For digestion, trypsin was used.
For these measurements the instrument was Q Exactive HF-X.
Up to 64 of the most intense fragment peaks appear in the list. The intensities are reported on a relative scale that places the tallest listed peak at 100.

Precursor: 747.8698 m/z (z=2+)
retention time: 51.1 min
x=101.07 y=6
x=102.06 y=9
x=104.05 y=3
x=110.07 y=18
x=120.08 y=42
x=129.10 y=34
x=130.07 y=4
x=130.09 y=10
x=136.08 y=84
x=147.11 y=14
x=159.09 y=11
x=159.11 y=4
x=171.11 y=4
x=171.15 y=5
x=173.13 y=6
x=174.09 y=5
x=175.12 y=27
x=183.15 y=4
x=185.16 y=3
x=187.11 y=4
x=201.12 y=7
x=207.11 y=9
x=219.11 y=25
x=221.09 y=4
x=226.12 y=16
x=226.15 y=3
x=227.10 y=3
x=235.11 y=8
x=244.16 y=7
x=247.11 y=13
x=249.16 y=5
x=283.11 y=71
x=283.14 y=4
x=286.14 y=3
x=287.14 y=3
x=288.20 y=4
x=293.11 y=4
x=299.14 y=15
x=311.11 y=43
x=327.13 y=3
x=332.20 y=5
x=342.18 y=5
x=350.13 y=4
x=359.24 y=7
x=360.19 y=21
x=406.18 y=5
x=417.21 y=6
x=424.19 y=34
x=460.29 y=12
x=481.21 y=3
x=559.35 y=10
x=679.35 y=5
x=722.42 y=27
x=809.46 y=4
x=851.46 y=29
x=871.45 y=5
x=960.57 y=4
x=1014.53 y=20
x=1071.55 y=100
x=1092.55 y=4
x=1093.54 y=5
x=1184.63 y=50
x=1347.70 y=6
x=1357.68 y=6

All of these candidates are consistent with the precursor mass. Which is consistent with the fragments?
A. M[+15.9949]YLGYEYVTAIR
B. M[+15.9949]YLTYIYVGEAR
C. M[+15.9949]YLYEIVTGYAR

The answer is M[+15.9949]YLGYEYVTAIR, option A.

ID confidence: very strong, 99%
Interpreted peaks:
mz,ion
102.06,imm. E
104.05,imm. M
136.08,imm. Y
171.11,LG internal
173.13,VT-CO internal
175.12,y1
201.12,VT internal
221.09,GY internal
247.11,b2-CH4SO
283.11,a2
288.20,y2
293.11,YE internal
311.11,b2
350.13,GYE internal
359.24,y3
360.19,b3-CH4SO
406.18,b3-H2O
417.21,b4-CH4SO
424.19,b3
460.29,y4
481.21,b4
559.35,y5
722.42,y6
851.46,y7
1014.53,y8
1071.55,y9
1184.63,y10
1347.70,y11